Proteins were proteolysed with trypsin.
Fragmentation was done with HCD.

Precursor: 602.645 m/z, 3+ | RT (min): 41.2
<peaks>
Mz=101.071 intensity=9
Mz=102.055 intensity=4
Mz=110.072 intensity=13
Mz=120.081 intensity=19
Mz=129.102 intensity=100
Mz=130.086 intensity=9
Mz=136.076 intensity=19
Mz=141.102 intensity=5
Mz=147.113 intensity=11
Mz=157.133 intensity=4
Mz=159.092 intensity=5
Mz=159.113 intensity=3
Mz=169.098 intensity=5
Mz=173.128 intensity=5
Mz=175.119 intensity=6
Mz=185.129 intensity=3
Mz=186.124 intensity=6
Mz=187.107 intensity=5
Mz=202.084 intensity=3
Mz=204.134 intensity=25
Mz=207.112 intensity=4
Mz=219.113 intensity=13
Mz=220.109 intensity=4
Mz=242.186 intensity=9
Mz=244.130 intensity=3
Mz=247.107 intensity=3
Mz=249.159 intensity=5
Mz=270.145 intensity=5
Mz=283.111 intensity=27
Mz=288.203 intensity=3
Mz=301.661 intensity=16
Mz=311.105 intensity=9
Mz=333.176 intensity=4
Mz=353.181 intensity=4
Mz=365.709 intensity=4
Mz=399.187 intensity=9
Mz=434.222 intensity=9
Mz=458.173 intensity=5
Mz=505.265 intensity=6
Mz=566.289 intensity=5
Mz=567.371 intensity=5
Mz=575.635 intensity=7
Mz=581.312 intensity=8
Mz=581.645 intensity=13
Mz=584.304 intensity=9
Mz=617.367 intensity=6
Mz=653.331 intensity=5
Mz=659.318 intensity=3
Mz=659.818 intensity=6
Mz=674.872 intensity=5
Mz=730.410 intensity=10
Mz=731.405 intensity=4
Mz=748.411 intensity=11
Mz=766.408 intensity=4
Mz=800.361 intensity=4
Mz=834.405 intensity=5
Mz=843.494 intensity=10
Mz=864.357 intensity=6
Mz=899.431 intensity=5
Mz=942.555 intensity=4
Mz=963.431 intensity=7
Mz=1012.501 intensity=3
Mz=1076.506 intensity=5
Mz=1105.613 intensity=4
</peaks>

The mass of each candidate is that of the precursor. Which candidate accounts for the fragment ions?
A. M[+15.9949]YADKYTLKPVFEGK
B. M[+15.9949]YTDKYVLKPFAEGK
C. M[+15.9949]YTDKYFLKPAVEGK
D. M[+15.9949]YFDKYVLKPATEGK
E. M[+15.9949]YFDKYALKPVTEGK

Best fit: D
Matched b and y ions by option: 5 for A, 5 for B, 5 for C, 19 for D and 12 for E.

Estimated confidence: 99%
Annotated peaks: y1 147.113; y2 204.134; y3 333.176; y4 434.222; y5 505.265; y6^2+ 301.661; y7 730.410; y7^2+ 365.709; y8 843.494; y9 942.555; y10 1105.613; y11^2+ 617.367; y12^2+ 674.872; y13^2+ 748.411; b2 311.105; b3 458.173; b6 864.357; b7 963.431; b8 1076.506; y1-18 129.102; y1-17 130.086; y2-18 186.124; y2-17 187.107; y5-18^2+ 244.130; y6-18 584.304; b2-64 247.107; b6-64 800.361; b7-64 899.431; a2 283.111; precursor-64^3+ 581.312; int. PA-28 141.102; int. PA 169.098; int. LK 242.186; int. PAT 270.145; int. PATE 399.187; immonium E 102.055; immonium F 120.081; immonium Y 136.076; precursor-64^3+ 13C 581.645